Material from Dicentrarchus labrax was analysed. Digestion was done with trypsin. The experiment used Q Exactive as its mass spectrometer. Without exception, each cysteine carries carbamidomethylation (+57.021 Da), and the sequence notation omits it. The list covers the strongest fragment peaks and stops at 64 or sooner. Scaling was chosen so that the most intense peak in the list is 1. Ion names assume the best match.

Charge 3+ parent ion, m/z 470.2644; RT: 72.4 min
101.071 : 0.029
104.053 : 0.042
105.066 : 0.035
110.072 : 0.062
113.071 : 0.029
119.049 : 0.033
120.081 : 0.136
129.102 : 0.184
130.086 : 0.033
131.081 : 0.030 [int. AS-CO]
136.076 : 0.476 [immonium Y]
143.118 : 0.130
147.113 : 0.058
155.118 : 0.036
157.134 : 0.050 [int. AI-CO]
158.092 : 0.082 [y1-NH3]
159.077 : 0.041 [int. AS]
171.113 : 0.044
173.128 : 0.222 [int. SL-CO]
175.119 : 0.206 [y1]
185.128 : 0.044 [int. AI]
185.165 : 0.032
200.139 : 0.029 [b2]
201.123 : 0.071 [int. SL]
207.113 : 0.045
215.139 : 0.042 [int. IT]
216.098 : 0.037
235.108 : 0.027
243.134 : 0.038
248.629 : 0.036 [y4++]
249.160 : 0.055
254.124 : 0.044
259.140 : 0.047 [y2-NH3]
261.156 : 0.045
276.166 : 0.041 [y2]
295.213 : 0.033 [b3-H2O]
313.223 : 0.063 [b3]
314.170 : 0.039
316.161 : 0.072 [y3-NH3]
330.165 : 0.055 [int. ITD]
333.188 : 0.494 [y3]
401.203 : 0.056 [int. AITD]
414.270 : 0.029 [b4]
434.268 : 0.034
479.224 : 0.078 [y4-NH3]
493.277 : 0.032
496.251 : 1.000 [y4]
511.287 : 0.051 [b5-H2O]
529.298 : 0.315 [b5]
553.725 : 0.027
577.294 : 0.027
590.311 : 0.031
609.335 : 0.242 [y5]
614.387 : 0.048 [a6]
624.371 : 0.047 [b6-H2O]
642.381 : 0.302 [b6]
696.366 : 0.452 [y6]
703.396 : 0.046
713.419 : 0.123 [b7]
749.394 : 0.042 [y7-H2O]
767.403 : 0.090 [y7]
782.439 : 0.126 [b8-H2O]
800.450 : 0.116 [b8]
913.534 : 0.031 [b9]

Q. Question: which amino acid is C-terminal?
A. R, arginine.

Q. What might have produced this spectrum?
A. {"KAITDLASLYGTR": "99%"}